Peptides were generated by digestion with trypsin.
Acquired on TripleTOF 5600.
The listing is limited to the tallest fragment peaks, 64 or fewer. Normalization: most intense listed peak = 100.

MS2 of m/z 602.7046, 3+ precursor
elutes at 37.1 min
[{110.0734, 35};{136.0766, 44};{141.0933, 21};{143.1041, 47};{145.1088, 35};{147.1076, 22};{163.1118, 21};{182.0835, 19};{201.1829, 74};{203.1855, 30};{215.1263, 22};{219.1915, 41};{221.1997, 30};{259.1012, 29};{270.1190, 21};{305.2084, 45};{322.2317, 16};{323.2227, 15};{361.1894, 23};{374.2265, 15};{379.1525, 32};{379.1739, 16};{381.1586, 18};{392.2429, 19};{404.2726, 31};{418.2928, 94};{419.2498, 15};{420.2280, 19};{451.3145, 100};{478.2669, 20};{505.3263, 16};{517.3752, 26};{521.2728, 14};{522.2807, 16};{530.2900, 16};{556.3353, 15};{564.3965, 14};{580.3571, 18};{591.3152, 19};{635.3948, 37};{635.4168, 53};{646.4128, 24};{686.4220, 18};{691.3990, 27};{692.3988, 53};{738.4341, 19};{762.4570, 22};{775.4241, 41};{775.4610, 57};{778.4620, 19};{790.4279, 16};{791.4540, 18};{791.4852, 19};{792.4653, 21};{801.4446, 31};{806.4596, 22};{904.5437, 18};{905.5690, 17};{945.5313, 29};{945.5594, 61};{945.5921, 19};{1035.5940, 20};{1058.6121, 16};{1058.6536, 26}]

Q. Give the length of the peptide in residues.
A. Number of residues: 11.

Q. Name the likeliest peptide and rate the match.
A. (itraq8)-VLEEVALIPSK(itraq8)
Match confidence: 98%

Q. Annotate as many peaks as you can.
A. {"451.3145": "y1", "945.5594": "b6", "775.4610": "b4", "635.3948": "y3", "1058.6536": "b7", "517.3752": "b2", "646.4128": "b3"}

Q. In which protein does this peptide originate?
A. Uncharacterized protein (Ahy_A07g036144, A0A445CFD3), residues 283 to 293 (other genes whose proteins hold it: 4).